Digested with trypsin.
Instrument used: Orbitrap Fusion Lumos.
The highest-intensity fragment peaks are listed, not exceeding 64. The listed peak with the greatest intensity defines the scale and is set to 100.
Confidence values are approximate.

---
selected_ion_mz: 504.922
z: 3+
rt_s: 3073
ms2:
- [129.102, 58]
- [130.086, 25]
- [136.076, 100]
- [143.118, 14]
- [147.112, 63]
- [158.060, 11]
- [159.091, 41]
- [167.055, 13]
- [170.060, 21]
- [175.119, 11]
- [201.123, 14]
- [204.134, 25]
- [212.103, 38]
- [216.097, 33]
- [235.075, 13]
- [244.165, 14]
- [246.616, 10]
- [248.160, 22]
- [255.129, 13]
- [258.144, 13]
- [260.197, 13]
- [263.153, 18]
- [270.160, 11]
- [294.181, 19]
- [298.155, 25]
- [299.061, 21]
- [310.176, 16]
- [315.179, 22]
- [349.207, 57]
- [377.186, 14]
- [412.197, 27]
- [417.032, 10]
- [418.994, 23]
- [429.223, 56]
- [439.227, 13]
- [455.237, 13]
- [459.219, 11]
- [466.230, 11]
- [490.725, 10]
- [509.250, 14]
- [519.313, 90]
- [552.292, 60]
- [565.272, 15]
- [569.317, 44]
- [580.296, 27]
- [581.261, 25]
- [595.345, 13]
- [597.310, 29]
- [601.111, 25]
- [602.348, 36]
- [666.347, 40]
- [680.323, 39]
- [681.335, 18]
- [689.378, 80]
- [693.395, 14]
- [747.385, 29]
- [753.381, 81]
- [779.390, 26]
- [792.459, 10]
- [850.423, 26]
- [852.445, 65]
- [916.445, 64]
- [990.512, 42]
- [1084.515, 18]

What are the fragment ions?
147.11 (y1 +K), 248.16 (y2 +T), 349.21 (y3 +T), 519.31 (y5 +GI), 666.35 (y6 +M[Oxidation]), 753.38 (y7 +S), 916.45 (y8 +Y), 315.18 (b2 +WK), 429.22 (b3 +N), 597.31 (b5 +PA), 129.10 (y1-H2O), 130.09 (y1-NH3), 602.35 (y6-CH4SO), 689.38 (y7-CH4SO), 852.45 (y8-CH4SO), 298.16 (b2-NH3), 412.20 (b3-NH3), 509.25 (b4-NH3), 255.13 (b4-NH3^2), 569.32 (a5), 212.10 (int. NP), 235.08 (int. SM[Oxidation]), 136.08 (imm Y), 159.09 (imm W)

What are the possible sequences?
WKNPAYSM[Oxidation]GITTK [near certain]

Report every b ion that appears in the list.
b2, b3 and b5.

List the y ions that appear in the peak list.
y1, y2, y3, y5, y6, y7 and y8.

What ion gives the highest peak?
The ion observed at m/z 136.076 is imm Y. It represents the immonium ion of tyrosine.

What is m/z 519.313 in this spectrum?
m/z 519.313 is due to y5, that is, the last 5 residues (GITTK), charge 1+.